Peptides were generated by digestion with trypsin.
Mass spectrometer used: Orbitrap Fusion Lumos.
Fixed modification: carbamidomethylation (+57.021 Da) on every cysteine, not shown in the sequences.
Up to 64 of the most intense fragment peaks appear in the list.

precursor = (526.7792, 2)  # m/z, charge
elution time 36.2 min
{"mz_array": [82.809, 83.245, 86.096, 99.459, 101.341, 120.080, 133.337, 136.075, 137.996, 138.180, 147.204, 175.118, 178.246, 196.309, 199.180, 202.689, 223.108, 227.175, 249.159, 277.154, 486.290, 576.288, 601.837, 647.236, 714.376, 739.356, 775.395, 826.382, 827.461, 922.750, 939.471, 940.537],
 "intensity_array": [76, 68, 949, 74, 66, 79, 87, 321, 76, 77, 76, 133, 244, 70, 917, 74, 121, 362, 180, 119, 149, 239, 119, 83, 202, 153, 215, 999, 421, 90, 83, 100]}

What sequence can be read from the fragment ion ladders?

For the precursor at m/z 526.7792 in charge state 2+, the neutral mass is 1051.544 Da.

y ions, from the C-terminus, starting at water plus a proton (19.018):
y1 175.118: +156.100 = R
y? 576.288: +401.170 = unidentified residues
y? 739.356: +163.068 = Y
y? 826.382: +87.026 = S
y? 939.471: +113.089 = L/I
Difference between MH+ and the last y ion: 113.08 = L/I

Combined: LLSY<gap 401.170>R. These steps give only the mass of each gap. I and L are not distinguished.

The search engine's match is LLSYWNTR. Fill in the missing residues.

401.170 Da is WNT, whose residues add up to 401.170.
Its calculated mass is 1051.545 Da, and the precursor gives 1051.544.

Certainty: 99%
Peak identities:
mz,ion
86.096,imm. L/I
136.075,imm. Y
175.118,y1
199.180,a2
227.175,b2
576.288,y4
739.356,y5
826.382,y6
939.471,y7